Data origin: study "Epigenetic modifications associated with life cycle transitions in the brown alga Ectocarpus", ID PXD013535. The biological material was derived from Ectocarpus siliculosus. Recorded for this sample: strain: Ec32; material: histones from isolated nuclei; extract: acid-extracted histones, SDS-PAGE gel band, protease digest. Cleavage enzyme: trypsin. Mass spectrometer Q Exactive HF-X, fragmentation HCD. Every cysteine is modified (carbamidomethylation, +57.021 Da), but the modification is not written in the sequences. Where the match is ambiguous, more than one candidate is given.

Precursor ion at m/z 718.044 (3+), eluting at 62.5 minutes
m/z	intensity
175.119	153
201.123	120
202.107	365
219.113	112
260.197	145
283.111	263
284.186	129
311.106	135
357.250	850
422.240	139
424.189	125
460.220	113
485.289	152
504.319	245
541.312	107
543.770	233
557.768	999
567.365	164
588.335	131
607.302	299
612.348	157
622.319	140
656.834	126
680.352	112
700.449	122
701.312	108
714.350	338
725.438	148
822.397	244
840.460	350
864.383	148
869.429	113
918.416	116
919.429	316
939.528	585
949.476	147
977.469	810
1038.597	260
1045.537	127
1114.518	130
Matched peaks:
260.197  y2
541.312  y5
612.348  y6
725.438  y7
840.460  y8
939.528  y9
1038.597  y10
588.335  y11++
701.312  b7
864.383  b8
977.469  b9
1114.518  b10
557.768  b10++
607.302  b11++
656.834  b12++
714.350  b13++
424.189  b8-NH3++
869.429  b17-H2O++
949.476  a9
Call: DGTGVRDYIHVVDLASGHLK (confidence 99%)
Chemical formula: C94H150N28O30 | Monoisotopic mass: 2151.1073 Da | Intensity explained: 55% | Bonds covered: 10 of 19 | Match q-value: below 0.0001 | Precursor neutral mass: 2151.110 Da | Residues the ladder does not order: D1-D7, S16-H18, L19-K20